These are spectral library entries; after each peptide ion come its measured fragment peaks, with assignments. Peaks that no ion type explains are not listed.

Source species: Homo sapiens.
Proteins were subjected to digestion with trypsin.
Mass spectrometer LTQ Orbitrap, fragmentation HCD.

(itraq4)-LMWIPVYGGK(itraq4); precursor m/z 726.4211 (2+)
136.076; 53 (immonium Y)
145.109; 262 (tag ion)
159.091; 39 (immonium W)
169.134; 46 (int PV-CO)
197.128; 32 (int PV)
230.199; 45 (a1)
258.194; 95 (b1)
291.215; 370 (y1)
348.237; 207 (y2)
389.235; 165 (b2)
405.258; 469 (y3)
547.319; 290 (a3)
568.322; 418 (y4)
575.313; 222 (b3)
660.402; 53 (a4)
667.391; 77 (y5)
688.398; 178 (b4)
764.443; 999 (y6)
877.531; 48 (y7)
Estimated probability: 99%